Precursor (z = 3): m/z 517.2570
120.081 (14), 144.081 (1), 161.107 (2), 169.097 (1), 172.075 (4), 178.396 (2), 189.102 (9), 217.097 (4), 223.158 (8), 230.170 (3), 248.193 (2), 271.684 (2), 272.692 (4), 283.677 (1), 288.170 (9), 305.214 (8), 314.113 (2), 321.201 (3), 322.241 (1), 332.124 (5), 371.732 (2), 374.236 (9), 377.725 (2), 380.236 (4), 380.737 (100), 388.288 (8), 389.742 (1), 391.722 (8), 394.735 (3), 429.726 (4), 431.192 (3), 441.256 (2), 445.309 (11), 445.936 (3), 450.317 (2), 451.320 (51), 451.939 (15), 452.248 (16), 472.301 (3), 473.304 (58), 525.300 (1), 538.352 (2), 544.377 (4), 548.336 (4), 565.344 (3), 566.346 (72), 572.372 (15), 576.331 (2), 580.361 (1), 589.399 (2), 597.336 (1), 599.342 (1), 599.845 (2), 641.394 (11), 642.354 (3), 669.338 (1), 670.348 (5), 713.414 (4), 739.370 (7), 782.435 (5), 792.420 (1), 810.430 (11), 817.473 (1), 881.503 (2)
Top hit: (tmtpro)-S(ph)VVS(ph)FDK(tmtpro) (almost certain)
Modifications: a TMTpro tag on the N-terminus, phosphorylation on S1, phosphorylation on S4 and a TMTpro tag on K7 | Chemical formula: C51[13C]14H108N10[15N]4O24P2 | Theoretical neutral mass: 1548.7487 Da | Error: +0.3 ppm | Share of listed intensity explained: 47% | Cleavages seen: 4 of 6 | From protein: Scaffold attachment factor B1 (SAFB, Q15424) | Residues: 601-607 | Protein's organism: Homo sapiens | Observed mass: 1548.749 Da
Peak labels: 451.320 y_1+, 566.346 y_2+, 283.677 y_2++, 713.414 y_3+, 670.348 b_3+, 548.336 y_2-H2O+, 782.435 y_4-H3PO4+, 391.722 y_4-H3PO4++, 881.503 y_5-H3PO4+, 441.256 y_5-H3PO4++, 473.304 b_2-H3PO4+, 572.372 b_3-H3PO4+, 739.370 b_4-H3PO4+, 642.354 a_3+, 120.081 immonium F, 305.214 whole tag

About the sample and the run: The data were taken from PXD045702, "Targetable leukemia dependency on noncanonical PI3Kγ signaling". The sample was taken from Homo sapiens. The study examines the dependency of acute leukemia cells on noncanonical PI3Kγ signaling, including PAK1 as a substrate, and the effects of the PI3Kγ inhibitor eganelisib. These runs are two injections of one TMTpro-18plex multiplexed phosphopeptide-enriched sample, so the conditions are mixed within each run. Conditions of this sample: extract: phosphopeptide enrichment (Fe-NTA). The peptides result from digestion with trypsin. Measured on Orbitrap Fusion Lumos (HCD).